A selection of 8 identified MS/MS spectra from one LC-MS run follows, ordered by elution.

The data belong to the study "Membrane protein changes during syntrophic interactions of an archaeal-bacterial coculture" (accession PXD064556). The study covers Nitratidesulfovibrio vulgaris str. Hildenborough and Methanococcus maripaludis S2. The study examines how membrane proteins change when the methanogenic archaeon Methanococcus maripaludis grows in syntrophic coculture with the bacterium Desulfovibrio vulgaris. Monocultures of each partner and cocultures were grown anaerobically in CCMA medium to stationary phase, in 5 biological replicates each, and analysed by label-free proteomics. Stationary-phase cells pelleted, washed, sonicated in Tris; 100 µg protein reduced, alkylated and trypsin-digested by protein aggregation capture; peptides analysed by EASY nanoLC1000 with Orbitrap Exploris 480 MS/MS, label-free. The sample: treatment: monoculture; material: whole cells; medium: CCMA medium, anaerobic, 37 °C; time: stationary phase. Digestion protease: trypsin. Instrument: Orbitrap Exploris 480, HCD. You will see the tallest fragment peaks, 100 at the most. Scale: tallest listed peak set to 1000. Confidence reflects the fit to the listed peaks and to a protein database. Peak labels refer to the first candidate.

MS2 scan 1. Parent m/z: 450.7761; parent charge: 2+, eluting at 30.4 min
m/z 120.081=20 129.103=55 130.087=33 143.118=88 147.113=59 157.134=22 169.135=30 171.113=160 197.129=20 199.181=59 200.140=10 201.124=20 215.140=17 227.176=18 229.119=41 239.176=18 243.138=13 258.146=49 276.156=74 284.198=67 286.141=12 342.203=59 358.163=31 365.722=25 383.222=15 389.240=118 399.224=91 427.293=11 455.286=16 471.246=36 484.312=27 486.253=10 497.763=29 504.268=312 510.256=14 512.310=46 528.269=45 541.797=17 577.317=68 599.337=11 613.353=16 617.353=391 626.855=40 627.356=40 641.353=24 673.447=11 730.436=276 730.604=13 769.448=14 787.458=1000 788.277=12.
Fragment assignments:
m/z 147.113: y1 +K
m/z 276.156: y2 +E
m/z 389.240: y3 +L
m/z 504.268: y4 +D
m/z 617.353: y5 +I
m/z 730.436: y6 +L
m/z 365.722: y6++
m/z 787.458: y7 +G
m/z 171.113: b2 +LG
m/z 284.198: b3 +L
m/z 512.310: b5 +ID
m/z 129.103: y1-H2O
m/z 130.087: y1-NH3
m/z 258.146: y2-H2O
m/z 486.253: y4-H2O
m/z 599.337: y5-H2O
m/z 769.448: y7-H2O
m/z 143.118: a2
m/z 484.312: a5
m/z 199.181: int. LI-CO
m/z 201.124: int. ID-CO
m/z 227.176: int. LI
m/z 229.119: int. ID
m/z 342.203: int. LID
m/z 358.163: int. DLE
m/z 399.224: int. GLID
m/z 455.286: int. LIDL
m/z 471.246: int. IDLE
What it could be:
#1 LGLIDLEK (confidence 0.99)
Error: +5.4 ppm
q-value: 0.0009
Species: Methanococcus maripaludis
Neutral mass: 899.538 Da

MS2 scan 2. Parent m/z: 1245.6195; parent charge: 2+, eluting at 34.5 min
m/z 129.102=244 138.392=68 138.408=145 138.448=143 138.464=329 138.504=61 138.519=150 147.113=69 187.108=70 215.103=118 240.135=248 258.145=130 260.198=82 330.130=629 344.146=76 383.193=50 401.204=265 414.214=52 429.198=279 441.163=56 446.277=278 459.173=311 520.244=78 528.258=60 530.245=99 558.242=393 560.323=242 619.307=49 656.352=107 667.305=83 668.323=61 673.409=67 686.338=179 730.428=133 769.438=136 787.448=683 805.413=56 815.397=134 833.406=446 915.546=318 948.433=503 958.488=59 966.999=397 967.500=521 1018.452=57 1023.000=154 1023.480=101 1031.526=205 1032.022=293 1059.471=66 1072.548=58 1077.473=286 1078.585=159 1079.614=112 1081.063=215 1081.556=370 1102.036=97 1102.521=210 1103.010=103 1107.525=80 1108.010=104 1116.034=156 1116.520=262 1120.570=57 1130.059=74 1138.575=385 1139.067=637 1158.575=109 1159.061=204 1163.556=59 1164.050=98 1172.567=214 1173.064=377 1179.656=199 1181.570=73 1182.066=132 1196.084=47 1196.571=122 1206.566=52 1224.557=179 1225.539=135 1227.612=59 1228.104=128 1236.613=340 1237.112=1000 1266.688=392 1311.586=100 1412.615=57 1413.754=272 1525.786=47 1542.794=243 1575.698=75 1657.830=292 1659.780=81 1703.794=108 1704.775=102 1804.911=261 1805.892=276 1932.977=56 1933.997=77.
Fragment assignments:
m/z 147.113: y1 +K
m/z 260.198: y2 +I
m/z 446.277: y3 +W
m/z 560.323: y4 +N
m/z 673.409: y5 +L
m/z 730.428: y6 +G
m/z 787.448: y7 +G
m/z 915.546: y8 +K
m/z 1179.656: y10 +TY
m/z 1266.688: y11 +S
m/z 1413.754: y12 +F
m/z 1542.794: y13 +E
m/z 1657.830: y14 +D
m/z 1804.911: y15 +F
m/z 1932.977: y16 +K
m/z 966.999: y16++
m/z 1031.526: y17++ +E
m/z 1081.063: y18++ +V
m/z 1138.575: y19++ +D
m/z 1196.084: y20++ +D
m/z 215.103: b2 +VD
m/z 330.130: b3 +D
m/z 429.198: b4 +V
m/z 558.242: b5 +E
m/z 686.338: b6 +K
m/z 833.406: b7 +F
m/z 948.433: b8 +D
m/z 1077.473: b9 +E
m/z 1224.557: b10 +F
m/z 1311.586: b11 +S
m/z 1412.615: b12 +T
m/z 1575.698: b13 +Y
m/z 1703.794: b14 +K
m/z 1116.034: b19++
m/z 1172.567: b20++ +I
m/z 129.102: y1-H2O
m/z 1525.786: y13-NH3
m/z 958.488: y16-NH3++
m/z 1023.000: y17-NH3++
m/z 1072.548: y18-NH3++
m/z 1130.059: y19-NH3++
m/z 668.323: b6-H2O
m/z 815.397: b7-H2O
m/z 1059.471: b9-H2O
m/z 1107.525: b19-NH3++
m/z 1163.556: b20-H2O++
m/z 1164.050: b20-NH3++
m/z 187.108: a2
m/z 401.204: a4
m/z 530.245: a5
m/z 805.413: a7
m/z 1236.613: p-H2O++
m/z 1237.112: p-NH3++
m/z 240.135: int. EK-H2O
m/z 258.145: int. EK
m/z 344.146: int. DVE
m/z 414.214: int. LNW
m/z 459.173: int. DDVE
m/z 520.244: int. EKFD
m/z 967.500: y16++ 13C
m/z 1032.022: y17++ 13C
m/z 1081.556: y18++ 13C
m/z 1139.067: y19++ 13C
m/z 1173.064: b20++ 13C
m/z 1933.997: y16 13C
What it could be:
#1 VDDVEKFDEFSTYKGGLNWIK (confidence 0.99)
Error: +5.2 ppm
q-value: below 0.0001
Species: Methanococcus maripaludis
Neutral mass: 2489.224 Da

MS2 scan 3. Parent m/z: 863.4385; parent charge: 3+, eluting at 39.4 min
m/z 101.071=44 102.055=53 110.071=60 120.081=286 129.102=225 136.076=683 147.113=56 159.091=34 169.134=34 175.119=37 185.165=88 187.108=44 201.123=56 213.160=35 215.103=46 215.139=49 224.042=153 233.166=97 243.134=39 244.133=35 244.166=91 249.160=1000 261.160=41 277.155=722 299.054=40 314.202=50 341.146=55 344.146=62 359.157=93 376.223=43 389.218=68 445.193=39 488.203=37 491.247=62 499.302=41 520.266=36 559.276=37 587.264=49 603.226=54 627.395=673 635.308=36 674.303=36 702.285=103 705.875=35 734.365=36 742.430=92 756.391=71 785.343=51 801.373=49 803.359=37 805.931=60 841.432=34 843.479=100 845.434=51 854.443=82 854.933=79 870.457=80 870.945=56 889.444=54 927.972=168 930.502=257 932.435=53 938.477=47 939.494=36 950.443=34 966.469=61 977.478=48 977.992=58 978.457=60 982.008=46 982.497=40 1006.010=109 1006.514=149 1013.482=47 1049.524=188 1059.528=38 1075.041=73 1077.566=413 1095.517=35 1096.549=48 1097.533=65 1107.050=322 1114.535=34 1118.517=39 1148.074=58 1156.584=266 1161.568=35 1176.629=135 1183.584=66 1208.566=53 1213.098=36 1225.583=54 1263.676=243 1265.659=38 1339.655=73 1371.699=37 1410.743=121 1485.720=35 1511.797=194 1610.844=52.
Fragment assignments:
m/z 147.113: y1 +K
m/z 627.395: y5
m/z 314.202: y5++
m/z 742.430: y6 +D
m/z 843.479: y7 +T
m/z 930.502: y8 +S
m/z 1077.566: y9 +F
m/z 1176.629: y10 +V
m/z 1263.676: y11 +S
m/z 1410.743: y12 +F
m/z 705.875: y12++
m/z 1511.797: y13 +T
m/z 756.391: y13++
m/z 1610.844: y14 +V
m/z 805.931: y14++
m/z 870.457: y15++ +E
m/z 927.972: y16++ +D
m/z 1006.010: y18++ +GV
m/z 1049.524: y19++ +S
m/z 1107.050: y20++ +D
m/z 1156.584: y21++ +V
m/z 1213.098: y22++ +L
m/z 277.155: b2 +YL
m/z 376.223: b3 +V
m/z 491.247: b4 +D
m/z 635.308: b6 +SG
m/z 734.365: b7 +V
m/z 978.457: b9 +DE
m/z 129.102: y1-H2O
m/z 1148.074: y21-NH3++
m/z 249.160: a2
m/z 950.443: a9
m/z 185.165: int. LV-CO
m/z 187.108: int. SV
m/z 201.123: int. VT
m/z 213.160: int. LV
m/z 215.103: int. VD
m/z 344.146: int. VDE
m/z 359.157: int. VDSG
m/z 445.193: int. DEVT
m/z 102.055: imm(E)
m/z 120.081: imm(F)
m/z 136.076: imm(Y)
m/z 1006.514: y18++ 13C
What it could be:
#1 YLVDSGVDEVTFSVFSTDPNLRK (confidence 0.99)
Error: +5.0 ppm
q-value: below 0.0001
Species: Methanococcus maripaludis
Neutral mass: 2587.294 Da

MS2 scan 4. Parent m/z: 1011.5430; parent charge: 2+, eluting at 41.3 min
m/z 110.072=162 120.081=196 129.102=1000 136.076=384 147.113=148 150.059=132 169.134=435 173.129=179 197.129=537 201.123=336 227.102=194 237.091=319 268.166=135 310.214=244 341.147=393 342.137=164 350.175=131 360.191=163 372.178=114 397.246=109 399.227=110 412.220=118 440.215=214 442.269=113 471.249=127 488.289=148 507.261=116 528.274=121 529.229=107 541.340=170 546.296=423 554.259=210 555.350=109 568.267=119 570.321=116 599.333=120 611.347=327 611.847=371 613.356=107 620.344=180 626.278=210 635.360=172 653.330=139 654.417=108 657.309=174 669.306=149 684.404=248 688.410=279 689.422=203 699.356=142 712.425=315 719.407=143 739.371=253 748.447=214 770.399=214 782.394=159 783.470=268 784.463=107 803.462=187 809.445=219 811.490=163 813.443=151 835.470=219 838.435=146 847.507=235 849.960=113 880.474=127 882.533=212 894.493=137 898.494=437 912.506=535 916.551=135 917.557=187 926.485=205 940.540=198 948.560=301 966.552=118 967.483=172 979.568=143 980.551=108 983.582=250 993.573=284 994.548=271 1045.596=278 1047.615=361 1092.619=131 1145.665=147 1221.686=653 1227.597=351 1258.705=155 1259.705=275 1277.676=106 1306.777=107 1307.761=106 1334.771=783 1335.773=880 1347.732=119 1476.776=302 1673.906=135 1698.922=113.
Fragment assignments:
m/z 150.059: y1 +M
m/z 237.091: y2 +S
m/z 350.175: y3 +I
m/z 546.296: y5 +PV
m/z 201.123: b2 +TV
m/z 688.410: b6
m/z 835.470: b7 +F
m/z 948.560: b8 +I
m/z 1347.732: b12
m/z 1476.776: b13 +E
m/z 173.129: a2
m/z 120.081: imm(F)
m/z 136.076: imm(Y)
What it could be:
#1 TVKPYVFIVGQDEPVISM (confidence 0.99)
Error: +8.5 ppm
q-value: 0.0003
Species: Methanococcus maripaludis
Neutral mass: 2021.071 Da
Probable second peptide in the scan: PVAALIREEIEIPENVNVEINGSTVVVK, 3+, precursor 1011.23. Ions: y1 147.113, b2 197.129, b3 268.166, y7 689.422, y8 803.462, y9 916.551, y10 1045.596, b11 1221.686, y12 1258.705, b12 1334.771

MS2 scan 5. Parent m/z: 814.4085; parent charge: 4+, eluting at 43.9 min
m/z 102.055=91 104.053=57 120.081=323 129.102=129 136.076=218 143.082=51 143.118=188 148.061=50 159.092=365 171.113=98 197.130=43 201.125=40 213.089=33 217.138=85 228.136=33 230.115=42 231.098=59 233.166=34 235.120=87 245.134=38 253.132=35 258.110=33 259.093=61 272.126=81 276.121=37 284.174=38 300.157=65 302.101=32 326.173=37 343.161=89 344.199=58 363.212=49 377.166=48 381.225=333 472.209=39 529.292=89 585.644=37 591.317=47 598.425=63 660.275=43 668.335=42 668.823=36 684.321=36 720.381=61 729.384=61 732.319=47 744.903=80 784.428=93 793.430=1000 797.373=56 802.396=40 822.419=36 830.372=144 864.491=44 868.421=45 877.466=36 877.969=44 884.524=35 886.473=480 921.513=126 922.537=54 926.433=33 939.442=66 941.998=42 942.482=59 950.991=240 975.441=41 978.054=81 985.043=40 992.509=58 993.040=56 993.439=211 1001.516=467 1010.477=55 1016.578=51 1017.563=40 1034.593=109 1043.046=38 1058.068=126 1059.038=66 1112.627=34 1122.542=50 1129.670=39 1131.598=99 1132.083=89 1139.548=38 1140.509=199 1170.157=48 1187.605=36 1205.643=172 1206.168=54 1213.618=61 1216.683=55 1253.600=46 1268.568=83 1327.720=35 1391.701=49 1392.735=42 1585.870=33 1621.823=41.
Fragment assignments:
m/z 284.174: y2 +HK
m/z 381.225: y3 +P
m/z 744.903: y12++
m/z 1585.870: y13 +P
m/z 793.430: y13++
m/z 529.292: y13+++
m/z 886.473: y14++ +W
m/z 591.317: y14+++
m/z 950.991: y15++ +E
m/z 1001.516: y16++ +T
m/z 1058.068: y17++ +I
m/z 1131.598: y18++ +F
m/z 171.113: b2 +AV
m/z 228.136: b3 +G
m/z 343.161: b4 +D
m/z 472.209: b5 +E
m/z 660.275: b7 +MG
m/z 830.372: b9 +GL
m/z 993.439: b10 +Y
m/z 1140.509: b11 +F
m/z 1253.600: b12 +I
m/z 129.102: y1-H2O
m/z 784.428: y13-H2O++
m/z 877.466: y14-H2O++
m/z 877.969: y14-NH3++
m/z 941.998: y15-H2O++
m/z 942.482: y15-NH3++
m/z 992.509: y16-H2O++
m/z 975.441: b10-H2O
m/z 143.118: a2
m/z 213.089: int. TE-H2O
m/z 230.115: int. TQ
m/z 231.098: int. TE
m/z 235.120: int. PH
m/z 302.101: int. GDE
m/z 102.055: imm(E)
m/z 104.053: imm(M)
m/z 120.081: imm(F)
m/z 136.076: imm(Y)
m/z 159.092: imm(W)
What it could be:
#1 AVGDEMGGLYFITEWPTQTRPFYTLPHK (confidence 0.99)
Error: +4.4 ppm
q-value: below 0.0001
Species: Methanococcus maripaludis
Neutral mass: 3253.605 Da
Probable second peptide in the scan: AAEAPVEEAAAEEVVEEAAAETQE, 3+, precursor 815.04. Ions: b2 143.082, y1 148.061, b3 272.126, y2 276.121, y3 377.166, b8 797.373, b10 939.442, b11 1010.477, b13 1268.568

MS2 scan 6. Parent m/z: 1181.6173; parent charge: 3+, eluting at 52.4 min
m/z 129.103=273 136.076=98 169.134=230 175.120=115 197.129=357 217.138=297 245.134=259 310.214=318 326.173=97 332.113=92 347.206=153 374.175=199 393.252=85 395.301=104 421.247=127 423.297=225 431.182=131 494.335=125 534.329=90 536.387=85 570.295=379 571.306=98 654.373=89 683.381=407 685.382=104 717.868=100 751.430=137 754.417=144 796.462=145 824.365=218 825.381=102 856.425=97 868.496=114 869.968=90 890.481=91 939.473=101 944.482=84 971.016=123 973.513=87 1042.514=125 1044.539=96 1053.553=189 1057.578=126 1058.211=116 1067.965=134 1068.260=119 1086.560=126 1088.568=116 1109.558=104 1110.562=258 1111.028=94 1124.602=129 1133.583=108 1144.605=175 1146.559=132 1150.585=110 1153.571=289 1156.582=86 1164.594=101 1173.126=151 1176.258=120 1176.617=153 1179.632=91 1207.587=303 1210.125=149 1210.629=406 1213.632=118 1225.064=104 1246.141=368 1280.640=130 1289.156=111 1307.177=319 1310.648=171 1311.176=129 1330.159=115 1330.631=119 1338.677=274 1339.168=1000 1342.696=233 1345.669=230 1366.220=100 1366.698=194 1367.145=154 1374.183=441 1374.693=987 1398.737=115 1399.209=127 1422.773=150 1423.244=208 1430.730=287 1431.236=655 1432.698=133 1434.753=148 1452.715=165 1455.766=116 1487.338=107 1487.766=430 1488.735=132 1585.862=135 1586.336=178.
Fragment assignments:
m/z 175.120: y1 +R
m/z 347.206: y3 +AT
m/z 824.365: y7
m/z 1207.587: y12
m/z 1434.753: y14 +VK
m/z 717.868: y14++
m/z 1153.571: y22++
m/z 1210.125: y23++ +L
m/z 1338.677: y26++ +GEA
m/z 1374.183: y27++ +A
m/z 1430.730: y28++ +L
m/z 245.134: b2 +LM
m/z 374.175: b3 +E
m/z 570.295: b5 +PV
m/z 683.381: b6 +I
m/z 796.462: b7 +L
m/z 1053.553: b10 +AGE
m/z 1124.602: b11 +A
m/z 1086.560: y11-CH4SO
m/z 1330.159: y26-NH3++
m/z 1398.737: y28-CH4SO++
m/z 217.138: a2
m/z 310.214: int. PVI
m/z 326.173: int. EPV
m/z 423.297: int. PVIL
m/z 494.335: int. PVILA
m/z 1210.629: y23++ 13C
m/z 1374.693: y27++ 13C
m/z 1431.236: y28++ 13C
What it could be:
#1 LMEPVILAGEALSNIDVDIDVKGGGIVSQM(+15.99)DATR (confidence 0.90)
Error: +8.3 ppm
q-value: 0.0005
Species: Methanococcus maripaludis
Neutral mass: 3541.830 Da

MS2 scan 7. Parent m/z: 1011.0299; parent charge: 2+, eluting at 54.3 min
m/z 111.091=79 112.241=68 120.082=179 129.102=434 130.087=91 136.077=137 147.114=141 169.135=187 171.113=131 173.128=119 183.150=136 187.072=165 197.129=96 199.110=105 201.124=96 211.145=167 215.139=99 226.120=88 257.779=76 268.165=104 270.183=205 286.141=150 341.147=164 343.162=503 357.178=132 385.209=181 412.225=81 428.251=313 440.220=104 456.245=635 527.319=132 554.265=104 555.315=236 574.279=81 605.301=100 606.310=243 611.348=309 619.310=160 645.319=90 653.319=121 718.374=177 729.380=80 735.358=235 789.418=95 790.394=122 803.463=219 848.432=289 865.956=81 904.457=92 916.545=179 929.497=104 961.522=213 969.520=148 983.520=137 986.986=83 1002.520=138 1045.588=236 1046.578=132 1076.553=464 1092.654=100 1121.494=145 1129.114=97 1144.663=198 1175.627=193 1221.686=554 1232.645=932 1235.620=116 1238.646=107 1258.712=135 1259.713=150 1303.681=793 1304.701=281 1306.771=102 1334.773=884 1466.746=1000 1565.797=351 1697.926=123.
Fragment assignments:
m/z 147.114: y1 +K
m/z 606.310: y6
m/z 735.358: y7 +E
m/z 848.432: y8 +L
m/z 961.522: y9 +I
m/z 1076.553: y10 +D
m/z 1175.627: y11 +V
m/z 1232.645: y12 +G
m/z 1303.681: y13 +A
m/z 1466.746: y14 +Y
m/z 1565.797: y15 +V
m/z 187.072: b2 +DA
m/z 286.141: b3 +V
m/z 343.162: b4 +G
m/z 456.245: b5 +L
m/z 555.315: b6 +V
m/z 718.374: b7 +Y
m/z 789.418: b8 +A
m/z 129.102: y1-H2O
m/z 130.087: y1-NH3
m/z 428.251: a5
m/z 527.319: a6
m/z 1002.520: p-NH3++
m/z 171.113: int. AV
m/z 270.183: int. VGL
m/z 385.209: int. GVDI
m/z 136.077: imm(Y)
What it could be:
#1 DAVGLVYAGVDILESSDGLK (confidence 0.99)
Error: +4.3 ppm
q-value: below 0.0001
Species: Methanococcus maripaludis
Neutral mass: 2020.045 Da

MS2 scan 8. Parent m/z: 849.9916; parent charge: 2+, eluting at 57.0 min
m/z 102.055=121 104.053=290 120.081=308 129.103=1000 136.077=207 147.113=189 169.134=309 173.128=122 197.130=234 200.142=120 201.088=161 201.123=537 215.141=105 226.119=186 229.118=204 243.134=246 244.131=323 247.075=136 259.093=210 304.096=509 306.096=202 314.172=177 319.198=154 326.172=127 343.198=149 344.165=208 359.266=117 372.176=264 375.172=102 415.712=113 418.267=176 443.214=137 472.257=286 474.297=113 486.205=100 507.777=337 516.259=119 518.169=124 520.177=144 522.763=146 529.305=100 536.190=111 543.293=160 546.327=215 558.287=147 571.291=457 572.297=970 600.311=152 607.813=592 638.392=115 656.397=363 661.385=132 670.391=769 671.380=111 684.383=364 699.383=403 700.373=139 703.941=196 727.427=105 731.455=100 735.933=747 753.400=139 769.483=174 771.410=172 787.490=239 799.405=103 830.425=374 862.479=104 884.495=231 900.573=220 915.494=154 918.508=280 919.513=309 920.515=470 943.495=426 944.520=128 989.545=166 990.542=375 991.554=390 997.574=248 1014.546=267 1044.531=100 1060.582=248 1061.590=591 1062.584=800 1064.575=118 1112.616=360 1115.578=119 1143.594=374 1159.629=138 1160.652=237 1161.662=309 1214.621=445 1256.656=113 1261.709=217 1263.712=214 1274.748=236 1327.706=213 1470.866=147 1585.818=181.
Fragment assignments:
m/z 359.266: y3 +KVI
m/z 474.297: y4 +D
m/z 787.490: y7 +SLL
m/z 900.573: y8 +I
m/z 1274.748: y11 +M(+15.99)NI
m/z 1470.866: y13 +PV
m/z 735.933: y13++
m/z 229.118: b2 +DI
m/z 326.172: b3 +P
m/z 799.405: b7
m/z 1112.616: b10 +ISL
m/z 769.483: y7-H2O
m/z 703.941: y13-CH4SO++
m/z 727.427: y13-NH3++
m/z 201.123: a2
m/z 771.410: a7
m/z 104.053: imm(M)
What it could be:
#1 DIPVM(+15.99)NIISLLDKVI (confidence 0.90)
Error: +2.9 ppm
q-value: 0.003
Species: Methanococcus maripaludis
Neutral mass: 1697.969 Da